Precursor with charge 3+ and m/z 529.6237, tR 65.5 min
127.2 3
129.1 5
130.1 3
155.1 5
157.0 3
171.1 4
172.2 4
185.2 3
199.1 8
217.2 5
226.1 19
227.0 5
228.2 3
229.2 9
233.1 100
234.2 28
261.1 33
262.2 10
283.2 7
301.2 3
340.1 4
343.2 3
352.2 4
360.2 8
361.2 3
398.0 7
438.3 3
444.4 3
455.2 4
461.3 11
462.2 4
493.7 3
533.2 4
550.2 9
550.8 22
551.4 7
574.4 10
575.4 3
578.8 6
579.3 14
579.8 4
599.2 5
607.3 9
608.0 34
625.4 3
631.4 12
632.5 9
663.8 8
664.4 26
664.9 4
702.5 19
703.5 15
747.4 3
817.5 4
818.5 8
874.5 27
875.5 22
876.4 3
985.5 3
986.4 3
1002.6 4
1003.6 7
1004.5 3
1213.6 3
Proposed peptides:
  FIIGGPQGDAGLTGRK [99%]
Bond coverage: 12 of 15; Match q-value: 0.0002; Measured neutral mass: 1585.849 Da; Residues the ladder does not order: F1-I2, G14-K16
Peak assignments:
- 233.1: a2
- 261.1: b2
- 874.5: y9
- 550.8: y11 2+
- 702.5: y7
- 579.3: y12 2+
- 631.4: y6
- 461.3: y4
- 574.4: y5
- 607.3: y13 2+
- 663.8: y14 2+
- 360.2: y3
- 129.1: y1-H2O
- 462.2: y4 isotope
- 817.5: y8
- 1002.6: y10
- 343.2: y3-NH3
- 1213.6: y13
- 361.2: y3 isotope
- 575.4: y5 isotope

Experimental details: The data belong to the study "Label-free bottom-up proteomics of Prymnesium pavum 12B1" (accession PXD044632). Sampled organism(s): Prymnesium parvum. The sample: strain: 12B1; material: lyophilized cell pellet; extract: tryptic peptides (urea/SDS lysate). Proteins were proteolysed with trypsin. For these measurements the instrument was Orbitrap Fusion and fragmentation was done by HCD. Fragment masses are of low resolution, good to about 0.5 m/z.